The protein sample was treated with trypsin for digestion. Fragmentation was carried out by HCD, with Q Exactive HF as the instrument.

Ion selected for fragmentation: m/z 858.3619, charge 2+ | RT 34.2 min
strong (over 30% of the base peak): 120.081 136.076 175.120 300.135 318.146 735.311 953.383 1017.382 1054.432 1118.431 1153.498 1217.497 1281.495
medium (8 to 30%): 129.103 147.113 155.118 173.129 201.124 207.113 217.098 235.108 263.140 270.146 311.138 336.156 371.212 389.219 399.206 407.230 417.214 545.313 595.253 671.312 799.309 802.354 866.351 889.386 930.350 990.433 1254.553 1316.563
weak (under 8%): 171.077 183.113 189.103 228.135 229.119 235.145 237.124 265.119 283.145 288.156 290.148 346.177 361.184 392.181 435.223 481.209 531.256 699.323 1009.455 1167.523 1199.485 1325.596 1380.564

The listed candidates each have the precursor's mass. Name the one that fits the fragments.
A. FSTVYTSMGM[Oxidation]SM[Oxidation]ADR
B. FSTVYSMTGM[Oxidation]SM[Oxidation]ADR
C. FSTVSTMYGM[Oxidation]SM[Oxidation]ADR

A
Matching b and y ions: 13 for A, 11 for B and 10 for C.

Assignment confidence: 98%
Peak labels:
Imm-F: 120.081
Imm-Y: 136.076
internal-TV-CO: 173.129
y1: 175.120
internal-TV-H2O: 183.113
internal-TV: 201.124
a2: 207.113
b2-H2O: 217.098
b2: 235.108
internal-VY-CO: 235.145
internal-YT-CO: 237.124
internal-VY: 263.140
internal-YT: 265.119
internal-STV-H2O: 270.146
internal-STV: 288.156
y2: 290.148
b3-H2O: 318.146
b3: 336.156
y3: 361.184
a4: 407.230
b4-H2O: 417.214
b4: 435.223
y5-CH4SO: 531.256
y5: 595.253
y7-CH4SO: 735.311
y7: 799.309
y8-CH4SO: 866.351
y8: 930.350
y9-CH4SO: 953.383
y9: 1017.382
y10-CH4SO: 1054.432
y10: 1118.431
y11-CH4SO: 1217.497
y11: 1281.495
y12-CH4SO: 1316.563
y12: 1380.564